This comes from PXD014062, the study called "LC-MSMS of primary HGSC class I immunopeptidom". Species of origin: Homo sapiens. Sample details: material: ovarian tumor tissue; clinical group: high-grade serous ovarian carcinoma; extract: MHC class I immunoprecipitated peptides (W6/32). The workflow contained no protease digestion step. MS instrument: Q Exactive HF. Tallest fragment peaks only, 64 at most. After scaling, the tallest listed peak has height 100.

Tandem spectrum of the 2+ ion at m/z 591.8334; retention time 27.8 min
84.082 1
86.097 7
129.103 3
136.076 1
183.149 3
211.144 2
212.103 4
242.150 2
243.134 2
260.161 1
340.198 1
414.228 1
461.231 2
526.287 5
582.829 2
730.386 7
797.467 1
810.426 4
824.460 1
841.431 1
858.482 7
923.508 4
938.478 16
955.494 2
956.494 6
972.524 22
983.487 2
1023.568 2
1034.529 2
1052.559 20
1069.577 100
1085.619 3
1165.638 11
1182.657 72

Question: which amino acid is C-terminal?
It is leucine or isoleucine (L/I).

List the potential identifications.
#1 IPNKNRAEQL (confidence 99%)

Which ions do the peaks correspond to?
{"imm(K-NH3)": 84.082, "imm(L/I)": 86.097, "a2": 183.149, "b2": 211.144, "int. PN": 212.103, "y2-H2O": 242.150, "y2-NH3": 243.134, "y2": 260.161, "int. PNK": 340.198, "b9++": 526.287, "precursor-H2O++": 582.829, "y6": 730.386, "y7": 858.482, "b8": 923.508, "y8-NH3": 955.494, "y8": 972.524, "y9-NH3": 1052.559, "y9": 1069.577, "precursor": 1182.657}

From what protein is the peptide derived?
Tight junction protein 1 (TJP1, Q07157), residues 574 to 583.

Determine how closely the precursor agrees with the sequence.
Error in ppm: +0.5 (calculated m/z 591.8331).

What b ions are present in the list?
b2, b8 and b9.